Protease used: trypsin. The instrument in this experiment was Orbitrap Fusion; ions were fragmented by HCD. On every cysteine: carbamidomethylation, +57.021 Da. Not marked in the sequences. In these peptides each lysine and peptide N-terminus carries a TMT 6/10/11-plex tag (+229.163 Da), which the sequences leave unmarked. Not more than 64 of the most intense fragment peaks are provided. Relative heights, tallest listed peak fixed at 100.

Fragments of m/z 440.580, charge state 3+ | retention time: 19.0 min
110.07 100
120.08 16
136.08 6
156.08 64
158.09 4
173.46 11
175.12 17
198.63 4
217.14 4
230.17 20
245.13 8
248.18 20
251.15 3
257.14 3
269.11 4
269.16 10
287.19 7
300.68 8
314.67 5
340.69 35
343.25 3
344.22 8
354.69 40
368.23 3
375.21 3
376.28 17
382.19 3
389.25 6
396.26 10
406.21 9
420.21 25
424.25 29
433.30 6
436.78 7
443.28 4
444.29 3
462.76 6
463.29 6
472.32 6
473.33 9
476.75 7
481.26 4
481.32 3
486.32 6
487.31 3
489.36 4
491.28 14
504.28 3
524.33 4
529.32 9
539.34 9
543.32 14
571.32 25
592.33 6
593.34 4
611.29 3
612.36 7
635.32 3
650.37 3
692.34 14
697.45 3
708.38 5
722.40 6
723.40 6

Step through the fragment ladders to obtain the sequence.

The 3+ precursor at m/z 440.580 corresponds to a neutral mass of 1318.718 Da.

y ladder as read from the C-terminus, with water plus a proton (19.018) as the base:
y1 156.08: +137.06 = H
y2 269.16: +113.08 = L/I
y3 368.23: +99.07 = V
y4 481.32: +113.09 = L/I
y5 612.36: +131.04 = M
From the final y ion to the full peptide (MH+): 707.37 = residues left unassigned

Here is the b series, read from the N-terminus and starting from a proton (1.007):
b1 287.19: +286.18 = G with the terminal +229.16
b2 424.25: +137.06 = H
b3 571.32: +147.07 = F
b4 708.38: +137.06 = H

The matched peptide reads GHFHMIVIH and has a calculated mass of 1318.717 Da. The steps do not tell L from I, so the letters chosen there are not shown by the ladders.

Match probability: 0.99
Ions assigned: 110.07 imm. H, 120.08 imm. F, 156.08 y1+, 217.14 int MI-CO, 230.17 whole tag, 245.13 int MI, 251.15 y2-H2O+, 269.11 int HM, 269.16 y2+, 287.19 b1+, 354.69 b4++, 368.23 y3+, 375.21 y6++, 382.19 int HMI, 396.26 a2+, 420.21 b5++, 424.25 b2+, 476.75 b6++, 481.26 int HMIV, 481.32 y4+, 543.32 a3+, 571.32 b3+, 612.36 y5+, 708.38 b4+